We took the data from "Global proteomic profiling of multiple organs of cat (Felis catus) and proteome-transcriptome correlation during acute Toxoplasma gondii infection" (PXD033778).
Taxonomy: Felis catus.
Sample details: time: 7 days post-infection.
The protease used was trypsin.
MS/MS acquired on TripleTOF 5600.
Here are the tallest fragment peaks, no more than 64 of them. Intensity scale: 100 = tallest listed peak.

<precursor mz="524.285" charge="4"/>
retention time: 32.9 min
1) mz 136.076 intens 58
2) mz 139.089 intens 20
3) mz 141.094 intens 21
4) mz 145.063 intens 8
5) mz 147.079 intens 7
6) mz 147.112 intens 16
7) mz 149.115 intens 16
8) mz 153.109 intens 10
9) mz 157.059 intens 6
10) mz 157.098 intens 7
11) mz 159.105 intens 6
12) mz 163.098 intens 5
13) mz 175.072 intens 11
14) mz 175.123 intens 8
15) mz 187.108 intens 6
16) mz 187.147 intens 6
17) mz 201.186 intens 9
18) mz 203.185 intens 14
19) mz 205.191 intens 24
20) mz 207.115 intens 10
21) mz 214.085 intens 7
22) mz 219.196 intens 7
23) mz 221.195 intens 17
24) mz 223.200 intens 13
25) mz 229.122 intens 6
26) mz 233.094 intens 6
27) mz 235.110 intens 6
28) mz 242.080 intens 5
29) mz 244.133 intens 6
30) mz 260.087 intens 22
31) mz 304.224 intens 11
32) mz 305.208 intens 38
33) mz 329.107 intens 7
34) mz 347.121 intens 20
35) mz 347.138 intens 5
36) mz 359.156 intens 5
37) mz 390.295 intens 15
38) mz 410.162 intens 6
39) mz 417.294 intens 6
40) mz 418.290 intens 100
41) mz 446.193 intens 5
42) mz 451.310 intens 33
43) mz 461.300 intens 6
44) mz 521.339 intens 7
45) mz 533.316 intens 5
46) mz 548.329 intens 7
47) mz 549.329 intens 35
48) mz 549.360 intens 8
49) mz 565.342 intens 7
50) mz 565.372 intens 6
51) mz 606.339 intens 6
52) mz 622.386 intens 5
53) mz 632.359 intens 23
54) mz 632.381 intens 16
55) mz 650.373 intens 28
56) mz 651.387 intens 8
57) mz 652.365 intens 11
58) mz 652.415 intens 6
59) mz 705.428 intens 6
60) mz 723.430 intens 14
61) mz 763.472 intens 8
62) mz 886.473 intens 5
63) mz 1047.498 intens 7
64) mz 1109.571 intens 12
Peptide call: [iTRAQ8plex]-IMTISSGDVYASNK[iTRAQ8plex] [99%]
Formula: C77[13C]14H152N22[15N]2O29S
Calculated monoisotopic mass: 2093.1288 Da
Share of listed intensity explained: 50%
Bonds covered: 9 of 13
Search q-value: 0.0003
Organism: Felis catus
Order not fixed by the main ion series: S5-D8, A11-S12
Identified fragments:
- Imm-Y, 136.076
- MT internal, 233.094
- SGD internal, 260.087
- whole tag, 305.208
- a1, 390.295
- b1, 418.290
- y1, 451.310
- a2, 521.339
- y2-NH3, 548.329
- b2, 549.329
- y2, 565.372
- a3, 622.386
- b3-H2O, 632.381
- b3, 650.373
- y4-H2O, 705.428
- y4, 723.430
- b4, 763.472
- y5, 886.473
- b8, 1109.571